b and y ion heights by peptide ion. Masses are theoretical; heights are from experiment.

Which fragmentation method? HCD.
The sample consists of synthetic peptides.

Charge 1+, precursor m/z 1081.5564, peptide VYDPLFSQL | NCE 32
m/z 260.1605 | RelativeIntensity 0.24 | assignment y2
m/z 263.1390 | RelativeIntensity 0.14 | assignment b2
m/z 347.1925 | RelativeIntensity 0.20 | assignment y3
m/z 378.1660 | RelativeIntensity 0.79 | assignment b3
m/z 475.2187 | RelativeIntensity 0.50 | assignment b4
m/z 494.2609 | RelativeIntensity 0.23 | assignment y4
m/z 588.3028 | RelativeIntensity 0.60 | assignment b5
m/z 704.3978 | RelativeIntensity 1.00 | assignment y6
m/z 735.3712 | RelativeIntensity 0.72 | assignment b6
m/z 819.4247 | RelativeIntensity 0.05 | assignment y7
m/z 822.4033 | RelativeIntensity 0.25 | assignment b7
m/z 950.4618 | RelativeIntensity 0.11 | assignment b8

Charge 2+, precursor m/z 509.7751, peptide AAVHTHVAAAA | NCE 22
m/z 143.0815 | RelativeIntensity 0.05 | assignment b2
m/z 161.0921 | RelativeIntensity 0.10 | assignment y2
m/z 232.1292 | RelativeIntensity 0.05 | assignment y3
m/z 242.1499 | RelativeIntensity 0.02 | assignment b3
m/z 303.1663 | RelativeIntensity 0.04 | assignment y4
m/z 358.6956 | RelativeIntensity 0.05 | assignment b7 2+
m/z 379.2088 | RelativeIntensity 0.02 | assignment b4
m/z 389.2037 | RelativeIntensity 0.05 | assignment y8 2+
m/z 394.2141 | RelativeIntensity 0.22 | assignment b8 2+
m/z 402.2347 | RelativeIntensity 0.02 | assignment y5
m/z 429.7327 | RelativeIntensity 0.88 | assignment b9 2+
m/z 438.7379 | RelativeIntensity 0.04 | assignment y9 2+
m/z 465.2512 | RelativeIntensity 1.00 | assignment b10 2+
m/z 474.2565 | RelativeIntensity 0.06 | assignment y10 2+
m/z 480.2565 | RelativeIntensity 0.02 | assignment b5
m/z 617.3154 | RelativeIntensity 0.04 | assignment b6
m/z 640.3413 | RelativeIntensity 0.04 | assignment y7
m/z 716.3839 | RelativeIntensity 0.08 | assignment b7
m/z 777.4002 | RelativeIntensity 0.03 | assignment y8
m/z 787.4210 | RelativeIntensity 0.09 | assignment b8
m/z 858.4581 | RelativeIntensity 0.10 | assignment b9
m/z 929.4952 | RelativeIntensity 0.02 | assignment b10

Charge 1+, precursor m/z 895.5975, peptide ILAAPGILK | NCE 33
m/z 227.1754 | RelativeIntensity 0.14 | assignment b2
m/z 260.1969 | RelativeIntensity 0.14 | assignment y2
m/z 298.2125 | RelativeIntensity 0.30 | assignment b3
m/z 523.3239 | RelativeIntensity 0.17 | assignment b6
m/z 527.3552 | RelativeIntensity 1.00 | assignment y5
m/z 598.3923 | RelativeIntensity 0.15 | assignment y6

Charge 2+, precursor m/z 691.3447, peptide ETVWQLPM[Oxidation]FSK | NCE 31
m/z 147.1128 | RelativeIntensity 0.17 | assignment y1
m/z 231.0975 | RelativeIntensity 0.17 | assignment b2
m/z 234.1448 | RelativeIntensity 0.17 | assignment y2
m/z 313.1544 | RelativeIntensity 0.08 | assignment y5 2+
m/z 330.1660 | RelativeIntensity 0.07 | assignment b3
m/z 381.2133 | RelativeIntensity 0.23 | assignment y3
m/z 516.2453 | RelativeIntensity 0.08 | assignment b4
m/z 526.7653 | RelativeIntensity 0.05 | assignment y8 2+
m/z 625.3014 | RelativeIntensity 1.00 | assignment y5
m/z 738.3855 | RelativeIntensity 0.47 | assignment y6
m/z 866.4440 | RelativeIntensity 0.26 | assignment y7
m/z 1052.5233 | RelativeIntensity 0.28 | assignment y8